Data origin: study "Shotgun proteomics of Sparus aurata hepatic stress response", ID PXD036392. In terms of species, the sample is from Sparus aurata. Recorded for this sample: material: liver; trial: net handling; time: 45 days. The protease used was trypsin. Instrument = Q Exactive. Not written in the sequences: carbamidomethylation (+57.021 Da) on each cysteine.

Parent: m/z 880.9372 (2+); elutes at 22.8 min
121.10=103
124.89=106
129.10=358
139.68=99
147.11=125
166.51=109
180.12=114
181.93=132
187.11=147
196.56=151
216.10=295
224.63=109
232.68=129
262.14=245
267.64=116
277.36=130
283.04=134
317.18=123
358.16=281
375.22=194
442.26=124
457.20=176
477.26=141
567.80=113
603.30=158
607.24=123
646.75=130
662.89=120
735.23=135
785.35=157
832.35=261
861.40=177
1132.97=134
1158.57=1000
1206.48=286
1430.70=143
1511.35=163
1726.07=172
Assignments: 147.11 y1 +K | 262.14 y2 +D | 375.22 y3 +L | 861.40 y7 | 1158.57 y10 +PTV | 216.10 b2 +SQ | 603.30 b6 | 129.10 y1-H2O | 457.20 b5-H2O | 317.18 internal-STK
Rank 1: SQASTKPTVNEQDLDK - 0.90
Formula: C72H121N21O30
Precursor error: +0.6 ppm
Matched intensity: 41%
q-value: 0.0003
Residues whose order the peaks leave open: S1-Q2, A3-K6, P7-V9, N10-D13